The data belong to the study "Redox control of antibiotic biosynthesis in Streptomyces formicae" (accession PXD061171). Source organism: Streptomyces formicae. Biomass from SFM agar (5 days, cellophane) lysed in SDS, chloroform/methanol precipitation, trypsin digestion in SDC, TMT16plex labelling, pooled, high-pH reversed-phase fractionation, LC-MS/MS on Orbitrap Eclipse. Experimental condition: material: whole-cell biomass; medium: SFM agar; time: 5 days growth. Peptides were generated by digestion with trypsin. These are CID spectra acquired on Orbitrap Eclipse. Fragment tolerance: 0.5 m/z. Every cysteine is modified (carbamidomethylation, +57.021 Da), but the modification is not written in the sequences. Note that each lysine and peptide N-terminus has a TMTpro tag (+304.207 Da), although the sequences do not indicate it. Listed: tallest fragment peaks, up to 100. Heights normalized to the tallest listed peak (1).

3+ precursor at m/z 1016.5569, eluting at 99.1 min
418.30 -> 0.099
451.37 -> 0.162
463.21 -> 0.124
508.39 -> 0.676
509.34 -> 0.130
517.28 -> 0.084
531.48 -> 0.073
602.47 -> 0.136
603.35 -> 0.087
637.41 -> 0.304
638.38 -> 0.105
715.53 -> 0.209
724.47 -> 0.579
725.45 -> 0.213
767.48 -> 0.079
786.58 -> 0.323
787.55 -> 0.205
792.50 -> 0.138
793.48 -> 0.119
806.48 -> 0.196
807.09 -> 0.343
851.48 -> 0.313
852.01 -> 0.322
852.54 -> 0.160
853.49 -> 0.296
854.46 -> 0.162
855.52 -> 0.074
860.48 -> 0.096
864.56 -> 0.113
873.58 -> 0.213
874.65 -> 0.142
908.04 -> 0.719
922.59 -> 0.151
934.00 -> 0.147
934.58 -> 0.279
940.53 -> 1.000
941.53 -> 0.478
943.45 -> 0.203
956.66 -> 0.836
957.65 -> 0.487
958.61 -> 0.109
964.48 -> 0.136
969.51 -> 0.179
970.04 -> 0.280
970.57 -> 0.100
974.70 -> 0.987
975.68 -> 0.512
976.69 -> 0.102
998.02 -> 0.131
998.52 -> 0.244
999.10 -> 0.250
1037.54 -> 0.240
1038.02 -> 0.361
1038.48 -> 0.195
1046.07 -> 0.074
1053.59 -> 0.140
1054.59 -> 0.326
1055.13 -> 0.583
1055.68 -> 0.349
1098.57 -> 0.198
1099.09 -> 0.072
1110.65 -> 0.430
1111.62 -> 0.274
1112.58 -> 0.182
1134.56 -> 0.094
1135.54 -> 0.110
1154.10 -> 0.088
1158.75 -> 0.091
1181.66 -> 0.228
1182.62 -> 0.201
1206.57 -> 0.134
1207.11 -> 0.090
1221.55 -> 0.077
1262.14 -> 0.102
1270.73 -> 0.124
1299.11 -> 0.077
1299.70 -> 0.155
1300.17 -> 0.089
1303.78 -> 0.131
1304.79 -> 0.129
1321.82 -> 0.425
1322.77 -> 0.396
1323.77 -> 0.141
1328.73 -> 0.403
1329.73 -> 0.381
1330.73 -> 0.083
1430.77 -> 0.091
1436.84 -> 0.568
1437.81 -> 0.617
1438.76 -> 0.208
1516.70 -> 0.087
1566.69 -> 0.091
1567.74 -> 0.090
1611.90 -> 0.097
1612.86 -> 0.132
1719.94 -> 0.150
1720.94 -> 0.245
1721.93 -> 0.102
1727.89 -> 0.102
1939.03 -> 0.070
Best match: ILALASTPSYDPSVFAGISESEGK (prob. 99%)
Modified residues: only the fixed ones
Formula: C125[13C]14H221N27[15N]4O44
Calculated mass: 3046.6360 Da
Mass error: +4.2 ppm
Explained intensity: 64%
Bond coverage: 21 of 23
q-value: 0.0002
Observed mass: 3046.649 Da
Order not fixed by the main ion series: P8-S9, S13-V14
Identified fragments: {"418.30": "b1", "451.37": "y1", "508.39": "y2", "509.34": "y2 M+1", "531.48": "b2", "602.47": "b3", "637.41": "y3", "638.38": "y3 M+1", "715.53": "b4", "724.47": "y4", "725.45": "y4 M+1", "767.48": "b12(2+)", "786.58": "b5", "787.55": "b5 M+1", "806.48": "y13(2+)", "851.48": "b14-H2O(2+)", "853.49": "y5", "854.46": "y5 M+1", "860.48": "b14(2+)", "873.58": "b6", "874.65": "b6 M+1", "934.00": "b15(2+)", "940.53": "y6", "941.53": "y6 M+1", "956.66": "b7-H2O", "957.65": "b7-H2O M+1", "969.51": "b16(2+)", "974.70": "b7", "975.68": "b7 M+1", "998.02": "b17(2+)", "1038.02": "y17(2+)", "1053.59": "y7", "1054.59": "b18(2+)", "1110.65": "y8", "1111.62": "y8 M+1", "1158.75": "b9", "1181.66": "y9", "1182.62": "y9 M+1", "1270.73": "b22(2+)", "1299.11": "b23(2+)", "1303.78": "b10-H2O", "1304.79": "b10-H2O M+1", "1321.82": "b10", "1322.77": "b10 M+1", "1328.73": "y10", "1329.73": "y10 M+1", "1436.84": "b11", "1437.81": "b11 M+1", "1611.90": "y13", "1719.94": "b14"}